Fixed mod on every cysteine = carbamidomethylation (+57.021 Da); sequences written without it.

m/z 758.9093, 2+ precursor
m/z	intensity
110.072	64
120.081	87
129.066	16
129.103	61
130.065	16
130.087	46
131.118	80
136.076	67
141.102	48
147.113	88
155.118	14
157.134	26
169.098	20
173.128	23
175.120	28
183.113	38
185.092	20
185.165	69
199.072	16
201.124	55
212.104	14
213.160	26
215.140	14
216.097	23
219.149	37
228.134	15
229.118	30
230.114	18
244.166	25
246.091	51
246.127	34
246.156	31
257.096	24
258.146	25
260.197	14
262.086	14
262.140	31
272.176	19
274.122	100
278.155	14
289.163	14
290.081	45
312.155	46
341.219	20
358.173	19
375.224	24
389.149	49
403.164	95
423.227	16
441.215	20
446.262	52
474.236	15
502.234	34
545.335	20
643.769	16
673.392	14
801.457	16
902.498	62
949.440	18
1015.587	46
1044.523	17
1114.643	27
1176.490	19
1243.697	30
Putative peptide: LCEVITQQVALDK - very high
PTMs: only the fixed ones | Formula: C65H113N17O22S | Calculated mass: 1515.7967 Da | Precursor error: +4.9 ppm | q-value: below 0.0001 | Protein's organism: Caenorhabditis elegans | Residues whose order the peaks leave open: L1-C2
Peak annotations:
  147.113 y1
  262.140 y2
  375.224 y3
  446.262 y4
  545.335 y5
  673.392 y6
  801.457 y7
  902.498 y8
  1015.587 y9
  1114.643 y10
  1243.697 y11
  274.122 b2
  403.164 b3
  502.234 b4
  129.103 y1-H2O
  130.087 y1-NH3
  246.127 a2
  474.236 a4
  358.173 internal TQQ
  389.149 internal CEV

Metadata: Species in the dataset: Caenorhabditis elegans and Homo sapiens. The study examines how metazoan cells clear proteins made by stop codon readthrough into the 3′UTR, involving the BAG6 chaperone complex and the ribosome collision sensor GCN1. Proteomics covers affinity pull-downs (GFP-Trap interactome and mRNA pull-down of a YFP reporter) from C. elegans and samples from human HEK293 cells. enzyme=trypsin. Instrument: Q Exactive HF, HCD.